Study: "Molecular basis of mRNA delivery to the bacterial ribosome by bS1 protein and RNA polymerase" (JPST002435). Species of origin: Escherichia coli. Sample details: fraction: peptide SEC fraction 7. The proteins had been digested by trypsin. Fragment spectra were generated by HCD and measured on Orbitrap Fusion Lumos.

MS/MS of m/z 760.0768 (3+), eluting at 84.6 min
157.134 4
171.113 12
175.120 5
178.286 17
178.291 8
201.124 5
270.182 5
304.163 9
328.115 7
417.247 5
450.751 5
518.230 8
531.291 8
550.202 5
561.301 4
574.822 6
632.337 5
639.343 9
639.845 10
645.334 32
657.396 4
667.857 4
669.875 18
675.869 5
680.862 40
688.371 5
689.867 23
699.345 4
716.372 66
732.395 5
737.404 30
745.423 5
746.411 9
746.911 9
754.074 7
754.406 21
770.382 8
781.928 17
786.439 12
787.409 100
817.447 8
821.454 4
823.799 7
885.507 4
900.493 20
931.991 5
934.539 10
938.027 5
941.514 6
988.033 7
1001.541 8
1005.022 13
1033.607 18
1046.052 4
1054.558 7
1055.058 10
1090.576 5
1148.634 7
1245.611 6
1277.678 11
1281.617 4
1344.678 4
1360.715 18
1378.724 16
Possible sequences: no confident match
Neutral mass: 2277.209 Da